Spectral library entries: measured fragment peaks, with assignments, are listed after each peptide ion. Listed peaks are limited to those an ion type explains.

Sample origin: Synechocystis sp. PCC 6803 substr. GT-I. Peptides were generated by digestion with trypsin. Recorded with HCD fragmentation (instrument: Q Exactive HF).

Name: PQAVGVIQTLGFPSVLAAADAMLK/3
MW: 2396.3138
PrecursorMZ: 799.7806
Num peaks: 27
167.08 126 int PS-H2O
185.09 140 int PS
226.12 130 b2
266.15 180 int PSV-H2O
284.16 181 int PSV
297.16 74 b3
391.24 70 y3
396.22 116 b4
462.28 59 y4
552.32 561 b6
577.30 73 y5
593.83 176 y12++
648.34 132 y6
658.35 158 y13-H2O++
665.40 211 b7
719.38 319 y7
790.41 375 y8
793.46 134 b8
876.49 157 b9-H2O
894.50 127 b9
903.50 350 y9
1002.56 144 y10
1064.61 224 b11
1089.59 172 y11
1186.65 999 y12
1211.68 71 b12
1390.75 262 y14
Est. probability: 99%

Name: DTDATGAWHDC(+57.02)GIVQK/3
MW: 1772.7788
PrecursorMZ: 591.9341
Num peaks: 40
129.07 97 int GA
129.10 187 y1-H2O
130.09 116 y1-NH3
147.11 240 y1
159.08 101 int TG
159.09 152 W immonium
187.07 58 int DA
189.09 999 a2
199.07 511 b2-H2O
217.08 500 b2
228.13 68 int VQ
257.16 155 y2-H2O
258.15 286 y2-NH3
275.17 229 y2
288.12 43 int TDA
314.10 307 b3-H2O
332.11 327 b3
374.24 191 y3
385.14 53 b4-H2O
403.15 82 b4
478.74 182 y8++
544.35 50 y5
563.26 52 y9-NH3++
571.77 177 y9++
607.29 70 y10++
635.80 408 y11++
686.33 426 y12++
704.38 130 y6
712.84 58 y13-H2O++
713.34 68 y13-NH3++
721.84 275 y13++
770.35 60 y14-H2O++
770.85 116 y14-NH3++
779.36 409 y14++
819.40 232 y7
939.43 43 y8-NH3
956.46 324 y8
1142.54 109 y9
1270.61 38 y11
1271.60 45 y11 M+1
Est. probability: 99%